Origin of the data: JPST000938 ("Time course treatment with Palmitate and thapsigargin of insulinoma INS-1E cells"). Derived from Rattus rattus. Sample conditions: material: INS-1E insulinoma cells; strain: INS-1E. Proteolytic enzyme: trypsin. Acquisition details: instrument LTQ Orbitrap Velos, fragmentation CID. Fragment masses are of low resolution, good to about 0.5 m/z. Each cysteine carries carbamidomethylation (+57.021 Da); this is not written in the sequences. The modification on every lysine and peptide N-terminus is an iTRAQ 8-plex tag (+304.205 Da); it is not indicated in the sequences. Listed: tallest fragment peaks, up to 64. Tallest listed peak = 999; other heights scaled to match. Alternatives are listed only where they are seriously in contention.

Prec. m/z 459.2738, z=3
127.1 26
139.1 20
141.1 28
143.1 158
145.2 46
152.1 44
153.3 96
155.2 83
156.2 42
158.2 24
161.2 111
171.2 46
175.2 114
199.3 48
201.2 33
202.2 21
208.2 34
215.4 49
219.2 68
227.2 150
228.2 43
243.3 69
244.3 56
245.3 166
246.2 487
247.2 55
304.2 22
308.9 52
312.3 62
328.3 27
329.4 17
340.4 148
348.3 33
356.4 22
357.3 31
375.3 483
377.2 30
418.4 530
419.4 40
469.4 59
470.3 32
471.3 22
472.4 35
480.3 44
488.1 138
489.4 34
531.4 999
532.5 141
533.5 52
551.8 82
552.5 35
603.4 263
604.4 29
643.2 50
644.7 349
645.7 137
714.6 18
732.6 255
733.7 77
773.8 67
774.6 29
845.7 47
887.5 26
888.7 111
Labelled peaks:
y1-NH3	158.2
y1	175.2
y2	246.2
y3-H2O	357.3
y3	375.3
b1	418.4
b1 iso1	419.4
b2	531.4
b2 iso1	532.5
y5	603.4
y5 iso1	604.4
b3	644.7
b3 iso1	645.7
y6	732.6
y6 iso1	733.7
b4	773.8
b4 iso1	774.6
b5	888.7
Proposed sequence: LLIEDLEAR
Est. probability: 0.99
PTMs: only the fixed ones
Chemical formula: C54[13C]7H106N15[15N]O19
Calculated mass: 1374.8025 Da
Share of listed intensity explained: 62%
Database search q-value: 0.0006
Observed mass: 1374.800 Da
Residues the ladder does not order: none